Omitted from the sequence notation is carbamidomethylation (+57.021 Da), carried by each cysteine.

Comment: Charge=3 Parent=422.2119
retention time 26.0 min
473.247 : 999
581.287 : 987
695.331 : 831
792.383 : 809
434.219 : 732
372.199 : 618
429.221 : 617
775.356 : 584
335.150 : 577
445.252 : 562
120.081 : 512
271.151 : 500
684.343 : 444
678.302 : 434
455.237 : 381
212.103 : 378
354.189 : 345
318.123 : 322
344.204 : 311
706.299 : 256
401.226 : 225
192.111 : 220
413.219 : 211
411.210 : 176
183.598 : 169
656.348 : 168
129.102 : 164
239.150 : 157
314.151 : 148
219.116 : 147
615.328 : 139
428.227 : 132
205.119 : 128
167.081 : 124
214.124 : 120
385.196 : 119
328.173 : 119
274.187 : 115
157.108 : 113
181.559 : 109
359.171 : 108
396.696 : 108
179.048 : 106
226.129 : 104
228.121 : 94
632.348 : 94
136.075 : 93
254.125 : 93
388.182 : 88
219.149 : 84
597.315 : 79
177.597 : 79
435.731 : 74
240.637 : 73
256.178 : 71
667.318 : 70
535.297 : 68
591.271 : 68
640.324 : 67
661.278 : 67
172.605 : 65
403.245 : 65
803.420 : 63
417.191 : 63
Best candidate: RNTTPNFVRC
Certainty: confident
Molecular formula: C52H85N19O16S; Theoretical neutral mass: 1263.6142 Da; Precursor mass error: -0.3 ppm; Intensity explained: 71%; Backbone bonds with an ion: 8 of 9; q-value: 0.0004; Protein match: Myosin-11 (MYH11, P35749); Residues: 669-678; Organism: Homo sapiens; Order taken from the database: R1-N2
Fragment ions:
ion	m/z
imm(F)	120.081
b3-H2O(2+)	177.597
y1	179.048
internal PN	212.103
b4-H2O(2+)	228.121
b2-NH3	254.125
internal VR	256.178
b2	271.151
y2-NH3	318.123
y2	335.150
a3	344.204
b3-H2O	354.189
internal PNF	359.171
b3	372.199
y6-NH3(2+)	388.182
y6(2+)	396.696
internal FVR	403.245
y3-NH3	417.191
y3	434.219
a4	445.252
b4-H2O	455.237
b4	473.247
y4	581.287
a6	656.348
b6-NH3	667.318
y5-NH3	678.302
b6	684.343
y5	695.331
y6-NH3	775.356
y6	792.383

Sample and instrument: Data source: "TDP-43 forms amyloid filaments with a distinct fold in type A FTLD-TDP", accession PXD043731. The sample originates from Homo sapiens. Cleaved with chymotrypsin. Instrument and fragmentation method: Orbitrap Eclipse, HCD.